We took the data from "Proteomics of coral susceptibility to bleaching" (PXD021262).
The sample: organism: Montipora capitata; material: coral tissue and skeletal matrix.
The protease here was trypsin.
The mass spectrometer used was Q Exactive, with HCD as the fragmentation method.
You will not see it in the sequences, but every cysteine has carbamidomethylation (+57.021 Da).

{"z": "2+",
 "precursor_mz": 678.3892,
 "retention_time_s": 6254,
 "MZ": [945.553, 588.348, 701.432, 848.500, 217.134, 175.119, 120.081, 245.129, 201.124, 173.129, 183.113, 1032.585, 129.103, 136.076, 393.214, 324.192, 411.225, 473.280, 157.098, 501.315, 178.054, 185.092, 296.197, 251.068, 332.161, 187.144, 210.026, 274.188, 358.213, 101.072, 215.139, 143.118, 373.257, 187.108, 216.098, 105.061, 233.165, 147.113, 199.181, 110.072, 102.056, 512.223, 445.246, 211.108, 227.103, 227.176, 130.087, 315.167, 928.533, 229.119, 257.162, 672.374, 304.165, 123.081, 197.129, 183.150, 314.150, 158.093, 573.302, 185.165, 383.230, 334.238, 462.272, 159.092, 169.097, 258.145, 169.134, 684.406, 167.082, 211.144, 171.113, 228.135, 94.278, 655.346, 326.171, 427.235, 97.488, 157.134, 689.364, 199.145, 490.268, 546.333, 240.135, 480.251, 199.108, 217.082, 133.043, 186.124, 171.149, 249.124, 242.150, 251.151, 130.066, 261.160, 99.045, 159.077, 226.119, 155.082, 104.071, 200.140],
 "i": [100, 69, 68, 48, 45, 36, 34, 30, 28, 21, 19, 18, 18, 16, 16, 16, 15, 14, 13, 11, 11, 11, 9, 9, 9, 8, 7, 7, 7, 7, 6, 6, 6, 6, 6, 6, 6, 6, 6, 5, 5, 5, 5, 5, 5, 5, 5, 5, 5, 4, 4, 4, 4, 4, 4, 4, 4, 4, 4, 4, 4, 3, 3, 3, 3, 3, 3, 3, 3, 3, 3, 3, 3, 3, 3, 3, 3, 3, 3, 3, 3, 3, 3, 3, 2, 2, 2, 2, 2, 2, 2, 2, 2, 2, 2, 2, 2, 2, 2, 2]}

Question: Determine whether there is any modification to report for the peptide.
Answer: Yes, this peptide carries cyclisation to pyroglutamate on the N-terminus.

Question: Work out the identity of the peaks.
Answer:
* 101.07 = Q immonium
* 120.08 = F immonium
* 157.10 = int. SP-CO
* 158.09 = y1-NH3
* 167.08 = int. SP-H2O
* 169.10 = int. VS-H2O
* 173.13 = int. IS-CO
* 175.12 = y1
* 183.11 = a2
* 185.09 = int. SP
* 187.11 = int. VS
* 200.14 = int. QV-CO
* 201.12 = int. IS
* 211.11 = b2
* 216.10 = int. SQ
* 217.13 = int. PF-CO
* 228.14 = int. QV
* 245.13 = int. PF
* 296.20 = a3
* 314.15 = int. SPF-H2O
* 315.17 = int. VSQ
* 324.19 = b3
* 332.16 = int. SPF
* 383.23 = a4
* 393.21 = b4-H2O
* 411.23 = b4
* 445.25 = int. ISPF
* 473.28 = y8 2+
* 490.27 = b5-H2O
* 655.35 = b6
* 684.41 = y6-NH3
* 701.43 = y6
* 848.50 = y7
* 928.53 = y8-NH3
* 945.55 = y8
* 1032.59 = y9

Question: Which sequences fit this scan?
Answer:
* (pyro)-QVISPFVSQVIR	0.90
* (pyro)-QVISPFVSQIVR	0.05
The order of two neighbouring residues is in doubt.

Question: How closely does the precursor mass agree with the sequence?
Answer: By calculation the m/z is 678.3877, which means an error of +2.2 ppm.